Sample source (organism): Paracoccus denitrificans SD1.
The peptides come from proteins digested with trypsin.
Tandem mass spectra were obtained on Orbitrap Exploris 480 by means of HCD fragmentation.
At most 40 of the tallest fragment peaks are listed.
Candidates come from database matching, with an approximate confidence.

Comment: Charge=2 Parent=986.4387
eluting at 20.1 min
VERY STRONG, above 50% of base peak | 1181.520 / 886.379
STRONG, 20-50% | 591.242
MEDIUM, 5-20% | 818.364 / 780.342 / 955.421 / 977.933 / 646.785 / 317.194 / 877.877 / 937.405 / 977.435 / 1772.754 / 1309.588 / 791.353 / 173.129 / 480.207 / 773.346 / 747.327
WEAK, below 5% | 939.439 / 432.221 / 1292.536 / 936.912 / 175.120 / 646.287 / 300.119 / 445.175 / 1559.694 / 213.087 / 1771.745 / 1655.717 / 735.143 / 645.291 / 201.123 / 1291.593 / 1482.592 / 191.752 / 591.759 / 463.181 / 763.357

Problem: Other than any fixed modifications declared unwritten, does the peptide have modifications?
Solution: None.

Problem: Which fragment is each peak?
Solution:
| m/z | ion |
|---|---|
| 175.120 | y1+ +R |
| 317.194 | y3+ +AA |
| 432.221 | y4+ +D |
| 747.327 | y7+ +GEE |
| 818.364 | y8+ +A |
| 955.421 | y9+ +H |
| 1181.520 | y11+ +PE |
| 1309.588 | y12+ +Q |
| 1559.694 | y14+ +SY |
| 780.342 | y14++ |
| 1771.745 | y16+ +PD |
| 886.379 | y16++ |
| 936.912 | y17++ +T |
| 201.123 | b2+ +VT |
| 791.353 | b7+ |
| 937.405 | y9-H2O+ |
| 1292.536 | y12-NH3+ |
| 646.287 | y12-H2O++ |
| 646.785 | y12-NH3++ |
| 877.877 | y16-NH3++ |
| 645.291 | b6-H2O+ |
| 773.346 | b7-H2O+ |
| 173.129 | a2+ |
| 977.435 | prec-H2O++ |
| 977.933 | prec-NH3++ |
| 213.087 | int(PD) |
| 300.119 | int(PDS) |
| 463.181 | int(PDSY) |
| 591.242 | int(PDSYQ) |

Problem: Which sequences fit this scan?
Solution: VTPDSYQPEHAGEEDAAR 99%